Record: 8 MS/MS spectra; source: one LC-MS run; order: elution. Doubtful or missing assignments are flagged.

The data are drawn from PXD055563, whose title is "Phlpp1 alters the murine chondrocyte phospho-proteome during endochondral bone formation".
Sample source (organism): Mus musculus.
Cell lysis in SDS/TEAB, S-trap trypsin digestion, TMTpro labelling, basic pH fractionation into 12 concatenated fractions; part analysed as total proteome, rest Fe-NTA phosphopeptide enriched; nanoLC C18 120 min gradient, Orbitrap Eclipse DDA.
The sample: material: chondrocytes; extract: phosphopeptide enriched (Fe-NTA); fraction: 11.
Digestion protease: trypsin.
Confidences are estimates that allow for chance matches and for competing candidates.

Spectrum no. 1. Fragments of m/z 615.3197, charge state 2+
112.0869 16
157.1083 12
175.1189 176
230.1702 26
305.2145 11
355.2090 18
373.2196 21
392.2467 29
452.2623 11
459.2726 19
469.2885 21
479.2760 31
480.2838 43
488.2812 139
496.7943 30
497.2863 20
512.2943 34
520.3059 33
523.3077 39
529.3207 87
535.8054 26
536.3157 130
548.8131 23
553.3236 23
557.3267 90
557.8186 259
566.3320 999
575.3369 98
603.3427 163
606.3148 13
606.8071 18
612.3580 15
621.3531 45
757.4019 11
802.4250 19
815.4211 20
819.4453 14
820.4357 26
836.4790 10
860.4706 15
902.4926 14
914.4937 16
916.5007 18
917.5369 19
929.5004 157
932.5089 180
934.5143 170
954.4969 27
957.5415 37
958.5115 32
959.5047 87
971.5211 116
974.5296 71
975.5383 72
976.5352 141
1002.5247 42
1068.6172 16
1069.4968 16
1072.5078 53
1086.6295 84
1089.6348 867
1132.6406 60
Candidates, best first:
- [TMTpro]-SQT[Phospho]PTRR [95%]
Matched intensity: 33%
Stretches of unproven order: P4-R6
Ion assignments:
- 112.0869: imm. R-NH3
- 157.1083: y1-H2O
- 175.1189: y1
- 305.2145: cleaved tag
- 355.2090: internal-PTR
- 392.2467: b1
- 479.2760: b6-H3PO4++
- 512.2943: y4-NH3
- 520.3059: b2
- 529.3207: y4
- 566.3320: precursor-H3PO4++
- 603.3427: b3-H3PO4
- 606.3148: precursor-H2O++
- 606.8071: precursor-NH3++
- 612.3580: y5-H3PO4
- 957.5415: b6-H3PO4

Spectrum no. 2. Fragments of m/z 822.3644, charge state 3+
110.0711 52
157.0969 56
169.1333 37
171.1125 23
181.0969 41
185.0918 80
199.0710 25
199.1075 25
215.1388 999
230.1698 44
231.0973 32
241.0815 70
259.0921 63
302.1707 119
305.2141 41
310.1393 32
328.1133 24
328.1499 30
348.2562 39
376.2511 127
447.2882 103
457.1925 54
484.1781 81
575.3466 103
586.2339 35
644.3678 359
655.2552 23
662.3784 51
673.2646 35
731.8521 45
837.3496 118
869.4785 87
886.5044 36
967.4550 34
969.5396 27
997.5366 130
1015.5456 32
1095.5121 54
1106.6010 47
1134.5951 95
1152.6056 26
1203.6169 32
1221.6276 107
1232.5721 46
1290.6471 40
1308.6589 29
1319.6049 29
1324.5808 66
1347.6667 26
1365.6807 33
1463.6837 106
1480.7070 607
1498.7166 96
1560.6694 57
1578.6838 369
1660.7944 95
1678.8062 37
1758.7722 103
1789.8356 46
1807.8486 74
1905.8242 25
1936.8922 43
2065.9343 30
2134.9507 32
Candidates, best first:
- [TMTpro]-AAQS[Phospho]PQQHSSGDPTEEESPV [99%]
Matched intensity: 80%
Stretches of unproven order: S4-Q6, S10-D12, P13-E15, P19-V20
Ion assignments:
- 110.0711: imm. H
- 157.0969: internal-SP-CO
- 171.1125: internal-PT-CO
- 181.0969: internal-PT-H2O
- 185.0918: internal-SP
- 199.1075: internal-PT
- 215.1388: y2
- 231.0973: internal-TE
- 241.0815: internal-EE-H2O
- 259.0921: internal-EE
- 302.1707: y3
- 305.2141: cleaved tag
- 310.1393: internal-PTE-H2O
- 328.1499: internal-PTE
- 348.2562: a1
- 376.2511: b1
- 447.2882: b2
- 457.1925: internal-PTEE
- 575.3466: b3
- 586.2339: internal-PTEEE
- 644.3678: b4-H3PO4
- 673.2646: internal-PTEEES
- 869.4785: b6-H3PO4
- 967.4550: b6
- 997.5366: b7-H3PO4
- 1095.5121: b7
- 1134.5951: b8-H3PO4
- 1221.6276: b9-H3PO4
- 1232.5721: b8
- 1308.6589: b10-H3PO4
- 1319.6049: b9
- 1365.6807: b11-H3PO4
- 1480.7070: b12-H3PO4
- 1560.6694: b12-H2O
- 1578.6838: b12
- 1678.8062: b14-H3PO4
- 1758.7722: b14-H2O
- 1807.8486: b15-H3PO4
- 1905.8242: b15
- 1936.8922: b16-H3PO4
- 2065.9343: b17-H3PO4

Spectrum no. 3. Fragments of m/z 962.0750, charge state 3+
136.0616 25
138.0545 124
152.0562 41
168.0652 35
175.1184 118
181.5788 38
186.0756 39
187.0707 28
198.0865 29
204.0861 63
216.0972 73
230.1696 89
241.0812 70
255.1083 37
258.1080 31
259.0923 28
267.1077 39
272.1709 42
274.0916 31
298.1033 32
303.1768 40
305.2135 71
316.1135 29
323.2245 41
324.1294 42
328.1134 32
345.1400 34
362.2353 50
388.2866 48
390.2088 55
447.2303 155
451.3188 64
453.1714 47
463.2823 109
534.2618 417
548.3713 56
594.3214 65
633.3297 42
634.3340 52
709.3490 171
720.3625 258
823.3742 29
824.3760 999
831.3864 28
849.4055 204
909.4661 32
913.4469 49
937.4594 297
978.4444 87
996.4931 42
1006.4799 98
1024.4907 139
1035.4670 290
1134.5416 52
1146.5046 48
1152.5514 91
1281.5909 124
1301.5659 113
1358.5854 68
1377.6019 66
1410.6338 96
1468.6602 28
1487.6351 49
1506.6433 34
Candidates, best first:
- [TMTpro]-GTMDDISQEEGS[Phospho]SQGEESVSGSQR [50%]
- [TMTpro]-GTMDDISQEEGSS[Phospho]QGEESVSGSQR [45%]
Same sequence; the site is what is uncertain.
Ion assignments (top candidate):
- 175.1184: y1
- 187.0707: internal-EG
- 198.0865: internal-SQ-H2O
- 216.0972: internal-SQ
- 241.0812: internal-EE-H2O
- 258.1080: internal-QE
- 259.0923: internal-EE
- 298.1033: internal-EEG-H2O
- 303.1768: y2
- 305.2135: cleaved tag
- 316.1135: internal-EEG
- 345.1400: internal-SQE
- 362.2353: b1
- 390.2088: y3
- 447.2303: y4
- 463.2823: b2
- 534.2618: y5
- 594.3214: b3
- 633.3297: y6
- 709.3490: b4
- 720.3625: y7
- 824.3760: b5
- 831.3864: y8-H2O
- 849.4055: y8
- 909.4661: a6
- 937.4594: b6
- 978.4444: y9
- 996.4931: a7
- 1006.4799: b7-H2O
- 1024.4907: b7
- 1035.4670: y10
- 1134.5416: b8-H2O
- 1146.5046: y11-NH3
- 1152.5514: b8
- 1281.5909: b9
- 1410.6338: b10

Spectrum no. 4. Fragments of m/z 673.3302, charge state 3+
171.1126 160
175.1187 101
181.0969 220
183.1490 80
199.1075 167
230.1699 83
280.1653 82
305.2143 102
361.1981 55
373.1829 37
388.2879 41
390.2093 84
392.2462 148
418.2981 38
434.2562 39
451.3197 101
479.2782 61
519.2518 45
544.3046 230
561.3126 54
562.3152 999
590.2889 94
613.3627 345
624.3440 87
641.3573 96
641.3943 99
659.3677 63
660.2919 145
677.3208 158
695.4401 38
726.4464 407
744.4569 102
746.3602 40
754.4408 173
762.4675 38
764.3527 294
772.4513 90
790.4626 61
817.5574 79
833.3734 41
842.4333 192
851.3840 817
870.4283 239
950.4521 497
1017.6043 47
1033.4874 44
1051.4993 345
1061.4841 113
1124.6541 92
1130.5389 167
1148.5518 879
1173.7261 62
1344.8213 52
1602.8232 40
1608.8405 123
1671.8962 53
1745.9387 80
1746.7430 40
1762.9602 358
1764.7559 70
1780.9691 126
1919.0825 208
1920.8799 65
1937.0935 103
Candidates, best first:
- [TMTpro]-SST[Phospho]PLPTVSSSAENTR [98%]
Matched intensity: 61%
Stretches of unproven order: P4-L5, N14-T15
Ion assignments:
- 171.1126: internal-PT-CO
- 175.1187: y1
- 181.0969: internal-PT-H2O
- 199.1075: internal-PT
- 305.2143: cleaved tag
- 373.1829: y3-NH3
- 390.2093: y3
- 392.2462: b1
- 479.2782: b2
- 519.2518: y4
- 562.3152: b3-H3PO4
- 590.2889: y5
- 659.3677: b4-H3PO4
- 660.2919: b3
- 677.3208: y6
- 764.3527: y7
- 772.4513: b5-H3PO4
- 833.3734: y8-H2O
- 842.4333: a5
- 851.3840: y8
- 870.4283: b5
- 950.4521: y9
- 1033.4874: y10-H2O
- 1051.4993: y10
- 1130.5389: y11-H2O
- 1148.5518: y11

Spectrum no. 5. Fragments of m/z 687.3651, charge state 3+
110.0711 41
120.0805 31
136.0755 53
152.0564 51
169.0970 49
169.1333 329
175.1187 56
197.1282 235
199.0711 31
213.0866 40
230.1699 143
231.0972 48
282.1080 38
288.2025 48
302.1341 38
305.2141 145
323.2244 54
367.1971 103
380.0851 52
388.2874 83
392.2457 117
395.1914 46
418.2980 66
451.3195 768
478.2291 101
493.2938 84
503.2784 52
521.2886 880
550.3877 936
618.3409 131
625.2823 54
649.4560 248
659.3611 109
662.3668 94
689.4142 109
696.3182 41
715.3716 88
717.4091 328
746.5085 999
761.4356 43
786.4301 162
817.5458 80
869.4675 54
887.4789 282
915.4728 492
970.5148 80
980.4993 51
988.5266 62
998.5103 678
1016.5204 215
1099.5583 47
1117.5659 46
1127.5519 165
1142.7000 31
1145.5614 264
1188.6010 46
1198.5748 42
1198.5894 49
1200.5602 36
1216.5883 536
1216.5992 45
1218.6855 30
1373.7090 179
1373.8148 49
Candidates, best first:
- [TMTpro]-SEPVS[Phospho]ETEAPVVK[TMTpro] [95%]
Matched intensity: 64%
Stretches of unproven order: S5-E8
Ion assignments:
- 169.0970: internal-AP
- 169.1333: internal-PV-CO
- 197.1282: internal-PV
- 213.0866: internal-ET-H2O
- 231.0972: internal-ET
- 302.1341: internal-TEA
- 305.2141: cleaved tag
- 392.2457: b1
- 451.3195: y1
- 493.2938: a2
- 503.2784: b2-H2O
- 521.2886: b2
- 550.3877: y2
- 618.3409: b3
- 649.4560: y3
- 689.4142: a4
- 717.4091: b4
- 746.5085: y4
- 786.4301: b5-H3PO4
- 817.5458: y5
- 915.4728: b6-H3PO4
- 1016.5204: b7-H3PO4
- 1145.5614: b8-H3PO4
- 1216.5992: b9-H3PO4

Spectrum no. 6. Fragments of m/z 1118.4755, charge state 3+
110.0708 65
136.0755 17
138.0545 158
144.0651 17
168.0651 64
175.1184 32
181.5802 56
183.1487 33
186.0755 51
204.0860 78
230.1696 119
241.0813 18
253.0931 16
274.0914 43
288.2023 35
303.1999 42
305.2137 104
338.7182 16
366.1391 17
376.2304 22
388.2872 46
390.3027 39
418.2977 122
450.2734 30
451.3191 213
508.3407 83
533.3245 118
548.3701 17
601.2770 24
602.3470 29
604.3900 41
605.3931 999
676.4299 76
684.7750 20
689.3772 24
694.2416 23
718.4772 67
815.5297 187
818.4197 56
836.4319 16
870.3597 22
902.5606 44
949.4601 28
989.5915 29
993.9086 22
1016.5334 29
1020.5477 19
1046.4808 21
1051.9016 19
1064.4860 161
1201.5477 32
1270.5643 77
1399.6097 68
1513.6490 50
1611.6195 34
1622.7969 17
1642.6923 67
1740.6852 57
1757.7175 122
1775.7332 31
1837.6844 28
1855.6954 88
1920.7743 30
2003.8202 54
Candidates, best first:
- [TMTpro]-LDS[Phospho]SEMDHS[Phospho]ENEDYTM[Oxidation]SSPLPGK[TMTpro] [65%]
- [TMTpro]-LDSS[Phospho]EMDHS[Phospho]ENEDYTM[Oxidation]SSPLPGK[TMTpro] [35%]
Same sequence; the site is what is uncertain.
Ion assignments (top candidate):
- 110.0708: imm. H
- 136.0755: imm. Y
- 253.0931: internal-DH
- 303.1999: y3++
- 305.2137: cleaved tag
- 390.3027: a1
- 418.2977: b1
- 451.3191: y1
- 508.3407: y2
- 533.3245: b2
- 601.2770: b8-H3PO4++
- 602.3470: b3-H3PO4
- 605.3931: y3
- 684.7750: b9-H3PO4++
- 689.3772: b4-H3PO4
- 718.4772: y4
- 815.5297: y5
- 818.4197: b5-H3PO4
- 902.5606: y6
- 949.4601: b6-H3PO4
- 989.5915: y7
- 1064.4860: b7-H3PO4
- 1201.5477: b8-H3PO4
- 1611.6195: b11-H3PO4
- 1740.6852: b12-H3PO4
- 1855.6954: b13-H3PO4

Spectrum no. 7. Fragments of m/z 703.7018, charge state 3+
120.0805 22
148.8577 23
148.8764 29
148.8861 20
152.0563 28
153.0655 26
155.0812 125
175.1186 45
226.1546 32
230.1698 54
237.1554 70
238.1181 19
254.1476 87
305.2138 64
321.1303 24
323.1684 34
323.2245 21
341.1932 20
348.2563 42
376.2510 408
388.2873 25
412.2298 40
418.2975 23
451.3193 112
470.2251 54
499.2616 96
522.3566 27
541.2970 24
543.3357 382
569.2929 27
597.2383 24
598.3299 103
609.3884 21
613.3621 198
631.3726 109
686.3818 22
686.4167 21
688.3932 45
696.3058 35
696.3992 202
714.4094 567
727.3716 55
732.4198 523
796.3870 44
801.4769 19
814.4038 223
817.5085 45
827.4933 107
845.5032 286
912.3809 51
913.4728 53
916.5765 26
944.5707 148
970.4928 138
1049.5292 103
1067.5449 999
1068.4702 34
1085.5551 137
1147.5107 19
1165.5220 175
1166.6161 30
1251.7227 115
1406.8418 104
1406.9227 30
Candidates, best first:
- [TMTpro]-APASTLVPGVSEVSAS[Phospho]PR [98%]
Matched intensity: 73%
Stretches of unproven order: P2-S4, G9-V10, S11-E12, S14-P17
Ion assignments:
- 155.0812: internal-PG
- 175.1186: y1
- 254.1476: internal-VPG
- 305.2138: cleaved tag
- 341.1932: y3-H3PO4
- 348.2563: a1
- 376.2510: b1
- 412.2298: y4-H3PO4
- 470.2251: internal-PGVSE
- 499.2616: y5-H3PO4
- 569.2929: internal-PGVSEV
- 597.2383: y5
- 598.3299: y6-H3PO4
- 613.3621: b4-H2O
- 631.3726: b4
- 696.3058: y6
- 714.4094: b5-H2O
- 727.3716: y7-H3PO4
- 732.4198: b5
- 814.4038: y8-H3PO4
- 817.5085: a6
- 827.4933: b6-H2O
- 845.5032: b6
- 912.3809: y8
- 913.4728: y9-H3PO4
- 916.5765: a7
- 944.5707: b7
- 970.4928: y10-H3PO4
- 1067.5449: y11-H3PO4
- 1068.4702: y10
- 1147.5107: y11-H2O
- 1165.5220: y11
- 1166.6161: y12-H3PO4

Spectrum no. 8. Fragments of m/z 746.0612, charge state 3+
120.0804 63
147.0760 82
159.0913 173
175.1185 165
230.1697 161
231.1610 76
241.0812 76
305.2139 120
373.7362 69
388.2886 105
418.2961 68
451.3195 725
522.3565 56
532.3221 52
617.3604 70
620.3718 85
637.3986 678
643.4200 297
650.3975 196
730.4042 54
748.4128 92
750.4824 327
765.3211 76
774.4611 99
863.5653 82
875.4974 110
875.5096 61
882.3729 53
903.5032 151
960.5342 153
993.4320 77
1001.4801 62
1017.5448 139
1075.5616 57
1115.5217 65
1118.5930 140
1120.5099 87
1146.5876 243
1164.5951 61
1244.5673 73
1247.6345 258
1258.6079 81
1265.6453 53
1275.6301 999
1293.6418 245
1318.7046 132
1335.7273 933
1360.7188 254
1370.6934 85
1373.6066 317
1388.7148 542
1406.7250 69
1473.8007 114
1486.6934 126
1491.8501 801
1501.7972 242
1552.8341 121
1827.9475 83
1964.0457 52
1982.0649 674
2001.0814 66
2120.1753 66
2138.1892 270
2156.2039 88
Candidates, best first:
- [TMTpro]-RLS[Phospho]MENEELLWK[TMTpro] [99%]
Matched intensity: 47%
Stretches of unproven order: L2-E5
Ion assignments:
- 159.0913: imm. W
- 231.1610: b1++
- 305.2139: cleaved tag
- 451.3195: y1
- 620.3718: y2-NH3
- 637.3986: y2
- 643.4200: b3-H3PO4
- 750.4824: y3
- 774.4611: b4-H3PO4
- 863.5653: y4
- 903.5032: b5-H3PO4
- 1001.4801: b5
- 1017.5448: b6-H3PO4
- 1115.5217: b6
- 1118.5930: precursor++
- 1146.5876: b7-H3PO4
- 1244.5673: b7
- 1275.6301: b8-H3PO4
- 1373.6066: b8
- 1388.7148: b9-H3PO4
- 1486.6934: b9
- 1501.7972: b10-H3PO4